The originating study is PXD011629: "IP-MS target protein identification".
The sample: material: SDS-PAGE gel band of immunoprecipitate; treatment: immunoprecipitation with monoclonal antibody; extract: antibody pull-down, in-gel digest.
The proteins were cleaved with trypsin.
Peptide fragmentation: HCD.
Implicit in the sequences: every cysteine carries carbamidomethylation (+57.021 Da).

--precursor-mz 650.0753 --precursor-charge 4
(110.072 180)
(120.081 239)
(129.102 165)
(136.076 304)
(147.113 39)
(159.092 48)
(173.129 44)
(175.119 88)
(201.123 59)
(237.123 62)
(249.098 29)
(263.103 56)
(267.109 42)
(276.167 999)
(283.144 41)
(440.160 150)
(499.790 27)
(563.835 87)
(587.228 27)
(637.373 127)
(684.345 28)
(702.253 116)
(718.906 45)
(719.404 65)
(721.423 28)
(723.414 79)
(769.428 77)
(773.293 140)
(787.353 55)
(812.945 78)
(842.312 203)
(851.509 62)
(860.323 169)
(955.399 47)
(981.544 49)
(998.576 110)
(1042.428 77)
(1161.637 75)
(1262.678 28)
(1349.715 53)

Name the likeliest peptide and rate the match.
(+42.01)-MEHFDASLSTYFKALLGPRDTR (very strong)

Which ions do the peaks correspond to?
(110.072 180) imm(H)
(120.081 239) imm(F)
(129.102 165) unassigned
(136.076 304) imm(Y)
(147.113 39) unassigned
(159.092 48) unassigned
(173.129 44) int(SL-CO)
(175.119 88) y1
(201.123 59) int(SL)
(237.123 62) unassigned
(249.098 29) int(EH-H2O)
(263.103 56) int(FD)
(267.109 42) int(EH)
(276.167 999) y2
(283.144 41) unassigned
(440.160 150) b3
(499.790 27) y9++
(563.835 87) y10++
(587.228 27) b4
(637.373 127) y11++
(684.345 28) unassigned
(702.253 116) b5
(718.906 45) y12++
(719.404 65) y12++ iso1
(721.423 28) unassigned
(723.414 79) unassigned
(769.428 77) y13++
(773.293 140) b6
(787.353 55) unassigned
(812.945 78) y14++
(842.312 203) b7-H2O
(851.509 62) unassigned
(860.323 169) b7
(955.399 47) b8-H2O
(981.544 49) y9-NH3
(998.576 110) y9
(1042.428 77) b9-H2O
(1161.637 75) unassigned
(1262.678 28) unassigned
(1349.715 53) unassigned

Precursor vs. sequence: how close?
Expected m/z 650.0759; deviation -0.9 ppm.

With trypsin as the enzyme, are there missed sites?
2 left uncut: after K13 and R19.